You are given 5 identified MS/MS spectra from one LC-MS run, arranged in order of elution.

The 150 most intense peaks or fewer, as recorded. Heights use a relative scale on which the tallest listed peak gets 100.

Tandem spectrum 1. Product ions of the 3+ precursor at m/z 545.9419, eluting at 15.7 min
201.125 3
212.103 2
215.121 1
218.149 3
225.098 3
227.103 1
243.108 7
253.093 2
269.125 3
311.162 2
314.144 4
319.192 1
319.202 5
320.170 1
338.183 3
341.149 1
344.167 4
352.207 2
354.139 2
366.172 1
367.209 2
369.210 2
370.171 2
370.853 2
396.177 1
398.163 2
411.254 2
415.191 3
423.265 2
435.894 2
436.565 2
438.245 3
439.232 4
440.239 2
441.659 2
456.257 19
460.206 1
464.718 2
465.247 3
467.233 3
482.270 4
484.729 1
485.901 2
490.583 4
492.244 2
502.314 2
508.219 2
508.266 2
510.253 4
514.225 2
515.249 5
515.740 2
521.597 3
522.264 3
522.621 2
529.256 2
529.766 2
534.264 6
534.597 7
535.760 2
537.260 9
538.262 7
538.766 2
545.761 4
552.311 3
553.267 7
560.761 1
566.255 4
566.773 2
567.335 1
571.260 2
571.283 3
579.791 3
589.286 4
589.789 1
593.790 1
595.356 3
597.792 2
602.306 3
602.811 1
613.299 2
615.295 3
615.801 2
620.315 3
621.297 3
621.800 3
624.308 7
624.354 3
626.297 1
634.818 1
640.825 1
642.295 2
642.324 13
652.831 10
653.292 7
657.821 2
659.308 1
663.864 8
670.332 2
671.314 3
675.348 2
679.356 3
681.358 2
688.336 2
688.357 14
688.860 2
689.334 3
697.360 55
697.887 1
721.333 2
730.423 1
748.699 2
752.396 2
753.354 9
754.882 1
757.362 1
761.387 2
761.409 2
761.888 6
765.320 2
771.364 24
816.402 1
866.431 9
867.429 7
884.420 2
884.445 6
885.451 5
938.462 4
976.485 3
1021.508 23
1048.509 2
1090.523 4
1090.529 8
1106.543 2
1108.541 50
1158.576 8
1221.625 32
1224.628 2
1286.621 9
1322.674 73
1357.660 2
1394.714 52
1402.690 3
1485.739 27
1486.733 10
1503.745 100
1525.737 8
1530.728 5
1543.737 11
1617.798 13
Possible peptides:
- GGQATLSHLEADHTAK (prob. 99%)
Protein match: C-type lysozyme inhibitor domain-containing protein (BruAb1_0102, Q57FR6)
Explained peaks: 218.149: y2, 319.202: y3, 456.257: y4, 571.283: y5, 642.324: y6, 771.364: y7, 884.445: y8, 1021.508: y9, 1108.541: y10, 1221.625: y11, 1322.674: y12, 697.360: y13^2, 761.387: y14^2, 243.108: b3, 314.144: b4, 415.191: b5, 659.308: b13^2, 201.125: y2-NH3, 438.245: y4-H2O, 439.232: y4-NH3, 553.267: y5-H2O, 624.308: y6-H2O, 753.354: y7-H2O, 866.431: y8-H2O, 1090.529: y10-H2O, 602.306: y11-H2O^2, 652.831: y12-H2O^2, 688.357: y13-H2O^2, 1503.745: y14-H2O, 225.098: b3-H2O, 398.163: b5-NH3, 976.485: b10-H2O, 1048.509: b11-NH3, 253.093: internal-DH, 320.170: internal-LSH-H2O, 338.183: internal-LSH, 354.139: internal-DHT, 440.239: y4-NH3 isotope, 602.811: y11-H2O^2 isotope, 688.860: y13-H2O^2 isotope, 867.429: y8-H2O isotope, 885.451: y8 isotope

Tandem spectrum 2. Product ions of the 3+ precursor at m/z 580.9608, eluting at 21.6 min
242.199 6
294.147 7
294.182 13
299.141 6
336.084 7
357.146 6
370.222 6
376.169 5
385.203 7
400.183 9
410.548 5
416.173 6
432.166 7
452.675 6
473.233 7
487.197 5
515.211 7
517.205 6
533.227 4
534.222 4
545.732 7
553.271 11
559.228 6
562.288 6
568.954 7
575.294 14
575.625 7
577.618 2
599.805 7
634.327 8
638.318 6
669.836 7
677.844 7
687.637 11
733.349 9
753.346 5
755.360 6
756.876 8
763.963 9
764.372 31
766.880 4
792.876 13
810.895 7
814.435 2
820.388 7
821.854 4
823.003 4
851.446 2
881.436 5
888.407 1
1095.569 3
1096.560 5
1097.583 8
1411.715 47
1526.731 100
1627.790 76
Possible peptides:
- LTDGSATTLKDESQFK (prob. 99%)
Protein match: Malate synthase G (glcB, Q57BM8)
Explained peaks: 294.182: y2, 638.318: y5, 753.346: y6, 881.436: y7, 1095.569: y9, 634.327: y11^2, 677.844: y12^2, 1411.715: y13, 1526.731: y14, 1627.790: y15, 755.360: y14-NH3^2, 575.294: precursor-NH3^3, 575.625: precursor-NH3^3 isotope

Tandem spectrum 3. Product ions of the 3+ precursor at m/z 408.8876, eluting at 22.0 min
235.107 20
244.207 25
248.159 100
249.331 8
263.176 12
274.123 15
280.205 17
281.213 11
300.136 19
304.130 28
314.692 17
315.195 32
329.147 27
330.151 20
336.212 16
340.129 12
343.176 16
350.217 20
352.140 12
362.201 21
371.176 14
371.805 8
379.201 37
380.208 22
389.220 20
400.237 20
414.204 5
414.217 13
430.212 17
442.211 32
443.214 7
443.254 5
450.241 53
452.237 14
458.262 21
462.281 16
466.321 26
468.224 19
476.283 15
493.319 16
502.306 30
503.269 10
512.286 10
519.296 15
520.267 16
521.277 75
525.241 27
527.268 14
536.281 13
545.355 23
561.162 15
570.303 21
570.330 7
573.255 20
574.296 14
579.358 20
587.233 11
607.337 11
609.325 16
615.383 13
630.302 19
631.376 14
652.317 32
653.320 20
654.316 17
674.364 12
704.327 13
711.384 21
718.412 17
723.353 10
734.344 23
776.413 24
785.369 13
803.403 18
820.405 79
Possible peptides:
- YLKPAMAAMTK (prob. 99%)
Protein match: Fructose-1,6-bisphosphate aldolase (fbaA, Q578Z2)
Explained peaks: 248.159: y2, 379.201: y3, 450.241: y4, 521.277: y5, 652.317: y6, 723.353: y7, 820.405: y8, 502.306: b4, 503.269: y5-H2O, 274.123: internal-AMA, 300.136: internal-PAM, 371.176: internal-PAMA, 442.211: internal-PAMAA, 573.255: internal-PAMAAM, 443.214: internal-PAMAA isotope, 653.320: y6 isotope

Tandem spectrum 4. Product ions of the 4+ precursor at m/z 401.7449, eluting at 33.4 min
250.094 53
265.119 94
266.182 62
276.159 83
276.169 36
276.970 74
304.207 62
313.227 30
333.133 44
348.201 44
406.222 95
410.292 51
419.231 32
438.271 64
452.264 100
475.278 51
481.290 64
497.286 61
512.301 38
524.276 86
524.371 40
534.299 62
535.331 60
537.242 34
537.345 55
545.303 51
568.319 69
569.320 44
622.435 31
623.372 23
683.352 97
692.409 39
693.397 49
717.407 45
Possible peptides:
- LKPLAVSVLDAGGHVK (prob. 90%)
Protein match: GlcG protein (BruAb1_1757, Q57BA9)
Explained peaks: 497.286: y5, 568.319: y6, 683.352: y7, 622.435: b6, 569.320: y6 isotope

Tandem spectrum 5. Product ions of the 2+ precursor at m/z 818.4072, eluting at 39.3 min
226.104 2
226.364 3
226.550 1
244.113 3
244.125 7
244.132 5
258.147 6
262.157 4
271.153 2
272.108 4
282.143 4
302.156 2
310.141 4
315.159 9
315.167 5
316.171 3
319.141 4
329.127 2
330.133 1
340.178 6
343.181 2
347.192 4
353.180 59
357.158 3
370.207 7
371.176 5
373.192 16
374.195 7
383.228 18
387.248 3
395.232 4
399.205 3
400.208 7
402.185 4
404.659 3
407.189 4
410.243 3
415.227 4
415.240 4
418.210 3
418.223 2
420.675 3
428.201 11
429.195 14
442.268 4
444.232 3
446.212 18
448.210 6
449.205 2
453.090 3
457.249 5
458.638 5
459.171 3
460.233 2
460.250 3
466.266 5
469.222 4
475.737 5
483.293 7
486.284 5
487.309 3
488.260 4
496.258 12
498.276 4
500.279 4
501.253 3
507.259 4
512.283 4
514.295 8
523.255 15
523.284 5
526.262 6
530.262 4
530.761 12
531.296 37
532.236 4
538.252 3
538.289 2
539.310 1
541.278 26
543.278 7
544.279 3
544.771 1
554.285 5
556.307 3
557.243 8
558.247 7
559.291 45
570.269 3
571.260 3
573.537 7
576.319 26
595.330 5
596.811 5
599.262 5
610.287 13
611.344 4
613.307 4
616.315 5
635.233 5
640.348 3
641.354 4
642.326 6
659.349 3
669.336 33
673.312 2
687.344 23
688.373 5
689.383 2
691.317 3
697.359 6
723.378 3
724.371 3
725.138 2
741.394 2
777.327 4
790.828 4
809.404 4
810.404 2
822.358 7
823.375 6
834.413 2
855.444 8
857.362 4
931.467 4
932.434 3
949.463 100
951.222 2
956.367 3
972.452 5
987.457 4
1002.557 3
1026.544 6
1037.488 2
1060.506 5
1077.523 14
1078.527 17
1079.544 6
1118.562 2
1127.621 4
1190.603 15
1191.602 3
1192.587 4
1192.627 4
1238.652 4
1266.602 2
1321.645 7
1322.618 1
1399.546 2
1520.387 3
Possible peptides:
- GSVAMLQPELSGDFGK (prob. 90%)
Protein match: Pyruvate, phosphate dikinase (ppdK, Q57EM2)
Explained peaks: 523.255: y5, 610.287: y6, 723.378: y7, 949.463: y9, 1077.523: y10, 1190.603: y11, 1321.645: y12, 244.132: b3, 315.167: b4, 446.212: b5, 559.291: b6, 687.344: b7, 1026.544: b10, 449.205: y4-NH3, 834.413: y8-H2O, 931.467: y9-H2O, 932.434: y9-NH3, 1060.506: y10-NH3, 530.262: y10-H2O^2, 530.761: y10-NH3^2, 428.201: b5-H2O, 541.278: b6-H2O, 669.336: b7-H2O, 418.210: a5, 531.296: a6, 809.404: precursor-H2O^2, 258.147: internal-SVA, 302.156: internal-VAM, 316.171: internal-AML, 373.192: internal-MLQ, 415.240: internal-VAML, 444.232: internal-AMLQ, 374.195: internal-MLQ isotope, 1078.527: y10 isotope, 1191.602: y11 isotope

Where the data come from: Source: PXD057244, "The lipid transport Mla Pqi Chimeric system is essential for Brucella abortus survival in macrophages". The sample originates from Brucella abortus. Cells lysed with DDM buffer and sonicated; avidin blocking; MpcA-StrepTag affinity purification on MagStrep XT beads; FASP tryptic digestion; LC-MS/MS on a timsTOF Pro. Recorded for this sample: material: cell lysate; extract: Strep-tag affinity pull-down of MpcA (MagStrep XT beads). The proteins underwent trypsin digestion. Acquired on timsTOF Pro.